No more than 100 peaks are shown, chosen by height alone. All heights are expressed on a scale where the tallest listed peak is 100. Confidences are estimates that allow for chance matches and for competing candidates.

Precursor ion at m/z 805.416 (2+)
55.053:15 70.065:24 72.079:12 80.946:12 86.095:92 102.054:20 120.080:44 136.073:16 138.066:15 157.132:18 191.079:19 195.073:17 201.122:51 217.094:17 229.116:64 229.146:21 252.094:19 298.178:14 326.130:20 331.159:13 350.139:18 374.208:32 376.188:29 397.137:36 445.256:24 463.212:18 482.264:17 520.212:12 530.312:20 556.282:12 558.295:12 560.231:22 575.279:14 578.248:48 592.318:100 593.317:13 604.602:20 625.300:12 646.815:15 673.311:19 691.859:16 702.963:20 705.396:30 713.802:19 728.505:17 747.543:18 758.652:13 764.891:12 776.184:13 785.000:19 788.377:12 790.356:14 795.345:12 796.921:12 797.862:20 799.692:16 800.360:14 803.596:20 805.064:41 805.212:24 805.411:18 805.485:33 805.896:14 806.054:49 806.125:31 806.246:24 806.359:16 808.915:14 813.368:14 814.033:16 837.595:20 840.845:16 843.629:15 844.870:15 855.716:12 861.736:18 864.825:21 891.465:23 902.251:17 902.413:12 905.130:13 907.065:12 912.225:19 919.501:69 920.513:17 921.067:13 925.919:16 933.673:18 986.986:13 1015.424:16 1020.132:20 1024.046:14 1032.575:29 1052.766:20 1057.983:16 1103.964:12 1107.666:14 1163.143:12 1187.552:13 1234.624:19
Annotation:
- immonium V, 72.079
- immonium L/I, 86.095
- immonium F, 120.080
- a2, 201.122
- b2, 229.116
- y3, 374.208
- b3, 376.188
- y4, 445.256
- b5-18, 560.231
- y5-17, 575.279
- b5, 578.248
- y5, 592.318
- y5 13C, 593.317
- b6-18, 673.311
- y6, 705.396
- prec(2+), 805.411
- y8, 919.501
- y9, 1032.575
- y11, 1234.624
Interpretation: DLFDSIDVLFAAQR [firm]
Modifications: none | Molecular formula: C73H112N18O23 | Monoisotopic mass: 1608.8148 Da | Cleavages seen: 8 of 13 | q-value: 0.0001 | From protein: 2-keto-3-deoxygluconate kinase (kdgK1, I3R1Y9) | Protein positions: 184-197 | Taxon: Haloferax mediterranei | Observed mass: 1608.817 Da

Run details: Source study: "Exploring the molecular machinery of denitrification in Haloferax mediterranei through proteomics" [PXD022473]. Sample organism: Haloferax mediterranei ATCC 33500. Recorded for this sample: strain: R-4 (ATCC 33500); material: membrane fraction (detergent micelles); genotype: wild type; treatment: anaerobic with 50 mM nitrate (denitrifying); time: 6 days anaerobic incubation; medium: 20% salt water with 0.5% yeast extract; extract: Triton X-100 solubilised membrane proteins; method: reversed-phase peptide LC, positive ESI QTOF, Auto MS/MS. Protease: trypsin. Fragmentation used: CID.